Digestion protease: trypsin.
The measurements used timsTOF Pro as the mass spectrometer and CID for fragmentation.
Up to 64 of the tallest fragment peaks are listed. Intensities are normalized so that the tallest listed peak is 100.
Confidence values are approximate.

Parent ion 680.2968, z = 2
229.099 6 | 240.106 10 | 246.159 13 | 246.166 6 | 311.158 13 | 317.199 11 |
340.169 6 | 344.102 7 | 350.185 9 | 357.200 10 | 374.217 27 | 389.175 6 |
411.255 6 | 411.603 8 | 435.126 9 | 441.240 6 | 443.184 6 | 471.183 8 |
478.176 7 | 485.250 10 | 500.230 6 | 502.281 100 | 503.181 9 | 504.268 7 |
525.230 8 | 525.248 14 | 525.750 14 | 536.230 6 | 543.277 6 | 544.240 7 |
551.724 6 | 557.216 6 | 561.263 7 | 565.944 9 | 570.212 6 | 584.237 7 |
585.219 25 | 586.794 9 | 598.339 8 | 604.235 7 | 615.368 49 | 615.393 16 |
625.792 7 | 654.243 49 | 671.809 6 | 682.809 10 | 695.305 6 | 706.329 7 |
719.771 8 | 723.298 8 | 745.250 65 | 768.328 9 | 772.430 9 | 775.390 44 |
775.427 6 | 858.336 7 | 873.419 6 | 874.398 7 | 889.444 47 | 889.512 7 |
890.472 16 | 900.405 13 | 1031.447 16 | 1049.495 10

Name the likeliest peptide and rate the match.
1. (pyro)-QQAC(cam)NC(cam)IQGAAR (firm)

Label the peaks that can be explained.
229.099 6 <n/a> | 240.106 10 <b2+> | 246.159 13 <y2+> | 246.166 6 <n/a> | 311.158 13 <n/a> | 317.199 11 <y3+> |
340.169 6 <n/a> | 344.102 7 <n/a> | 350.185 9 <n/a> | 357.200 10 <n/a> | 374.217 27 <y4+> | 389.175 6 <n/a> |
411.255 6 <n/a> | 411.603 8 <n/a> | 435.126 9 <n/a> | 441.240 6 <n/a> | 443.184 6 <n/a> | 471.183 8 <n/a> |
478.176 7 <n/a> | 485.250 10 <y5-NH3+> | 500.230 6 <n/a> | 502.281 100 <y5+> | 503.181 9 <n/a> | 504.268 7 <n/a> |
525.230 8 <y9++> | 525.248 14 <n/a> | 525.750 14 <n/a> | 536.230 6 <n/a> | 543.277 6 <n/a> | 544.240 7 <n/a> |
551.724 6 <n/a> | 557.216 6 <n/a> | 561.263 7 <n/a> | 565.944 9 <n/a> | 570.212 6 <n/a> | 584.237 7 <n/a> |
585.219 25 <b5+> | 586.794 9 <n/a> | 598.339 8 <y6-NH3+> | 604.235 7 <n/a> | 615.368 49 <y6+> | 615.393 16 <n/a> |
625.792 7 <n/a> | 654.243 49 <n/a> | 671.809 6 <n/a> | 682.809 10 <n/a> | 695.305 6 <n/a> | 706.329 7 <n/a> |
719.771 8 <n/a> | 723.298 8 <n/a> | 745.250 65 <b6+> | 768.328 9 <n/a> | 772.430 9 <n/a> | 775.390 44 <y7+> |
775.427 6 <n/a> | 858.336 7 <b7+> | 873.419 6 <n/a> | 874.398 7 <n/a> | 889.444 47 <y8+> | 889.512 7 <n/a> |
890.472 16 <n/a> | 900.405 13 <n/a> | 1031.447 16 <n/a> | 1049.495 10 <y9+>

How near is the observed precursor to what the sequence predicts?
Against the calculated m/z of 680.2983, the error is -2.1 ppm.

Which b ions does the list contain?
b2, b5, b6 and b7.

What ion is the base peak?
The ion at m/z 502.281 is y5+, corresponding to the last 5 residues (QGAAR), charge 1+.

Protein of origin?
Non-specific lipid-transfer protein 1 (LTP1, Q42589), residues 71 to 82 (other genes whose proteins hold it: 1).